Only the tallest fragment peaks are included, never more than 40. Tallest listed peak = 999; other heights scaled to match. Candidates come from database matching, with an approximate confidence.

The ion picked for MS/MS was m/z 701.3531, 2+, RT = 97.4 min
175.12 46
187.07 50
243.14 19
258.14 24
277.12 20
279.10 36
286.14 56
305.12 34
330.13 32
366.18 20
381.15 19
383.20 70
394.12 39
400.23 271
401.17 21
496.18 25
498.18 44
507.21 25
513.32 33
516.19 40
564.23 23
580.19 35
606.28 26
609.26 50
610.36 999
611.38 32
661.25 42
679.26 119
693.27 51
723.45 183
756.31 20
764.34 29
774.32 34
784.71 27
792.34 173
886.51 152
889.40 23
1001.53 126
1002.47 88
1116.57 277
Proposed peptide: DAVDDYIPIPQR
Assignment confidence: 99%
Modifications: none | Formula: C62H96N16O21 | Theoretical neutral mass: 1400.6936 Da | Cleavages seen: 9 of 11 | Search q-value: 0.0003 | Neutral mass: 1400.692 Da | Peptide ends: one end was not made by the enzyme | Stretches of unproven order: D1-A2, P10-Q11
Peaks accounted for: 175.12 = y(1); 187.07 = b(2); 258.14 = a(3); 279.10 = internal-DY; 286.14 = b(3); 383.20 = y(3)-NH3; 394.12 = internal-DDY; 400.23 = y(3); 401.17 = b(4); 498.18 = b(5)-H2O; 513.32 = y(4); 516.19 = b(5); 610.36 = y(5); 661.25 = b(6)-H2O; 679.26 = b(6); 723.45 = y(6); 764.34 = a(7); 774.32 = b(7)-H2O; 792.34 = b(7); 886.51 = y(7); 889.40 = b(8); 1001.53 = y(8); 1002.47 = b(9); 1116.57 = y(9)

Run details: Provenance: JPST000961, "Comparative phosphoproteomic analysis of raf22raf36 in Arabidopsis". Sampled organism(s): Arabidopsis thaliana. Proteins were cut into peptides with trypsin. The mass spectrometer used for acquisition was TripleTOF 5600.